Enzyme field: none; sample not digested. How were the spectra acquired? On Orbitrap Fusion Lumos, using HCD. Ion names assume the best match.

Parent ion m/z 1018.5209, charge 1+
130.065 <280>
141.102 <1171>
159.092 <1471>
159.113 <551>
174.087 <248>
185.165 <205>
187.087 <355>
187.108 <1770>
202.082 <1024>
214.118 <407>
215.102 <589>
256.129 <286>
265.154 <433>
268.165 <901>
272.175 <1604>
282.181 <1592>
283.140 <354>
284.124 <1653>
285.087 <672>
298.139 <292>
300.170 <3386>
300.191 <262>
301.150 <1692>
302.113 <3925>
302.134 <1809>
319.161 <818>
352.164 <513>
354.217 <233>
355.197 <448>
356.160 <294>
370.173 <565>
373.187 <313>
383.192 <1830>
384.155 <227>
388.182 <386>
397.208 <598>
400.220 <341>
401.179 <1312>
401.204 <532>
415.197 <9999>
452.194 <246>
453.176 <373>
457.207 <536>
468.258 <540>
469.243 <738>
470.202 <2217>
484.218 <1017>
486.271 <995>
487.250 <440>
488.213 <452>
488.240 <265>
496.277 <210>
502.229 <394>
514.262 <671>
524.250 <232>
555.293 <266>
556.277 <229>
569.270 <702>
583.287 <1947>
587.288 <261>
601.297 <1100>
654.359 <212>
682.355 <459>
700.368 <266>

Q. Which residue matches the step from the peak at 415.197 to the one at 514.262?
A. Here the gap is 99.065, a match for valine (V) with its residue mass of 99.068.

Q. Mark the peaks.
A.
319.161  y(3)
300.170  b(2)
415.197  b(3)
514.262  b(4)
601.297  b(5)
700.368  b(6)
187.108  y(2)-H2O
301.150  y(3)-H2O
400.220  y(4)-H2O
401.204  y(4)-NH3
487.250  y(5)-H2O
583.287  b(5)-H2O
682.355  b(6)-H2O
272.175  a(2)
486.271  a(4)
284.124  DVS-H2O internal
302.134  DVS internal
388.182  SVNS internal
401.179  WDV internal
488.213  WDVS internal
159.092  imm(W)

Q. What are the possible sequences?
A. IWDVSVNSV (0.99)

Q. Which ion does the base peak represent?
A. m/z 415.197 is b(3): the first 3 residues (IWD), charge 1+.

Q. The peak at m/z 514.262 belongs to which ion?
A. That peak, m/z 514.262, is b(4): the first 4 residues (IWDV), charge 1+.

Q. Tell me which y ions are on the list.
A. y3.

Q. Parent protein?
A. WD repeat-containing protein 1 (WDR1, O75083), residues 260 to 268.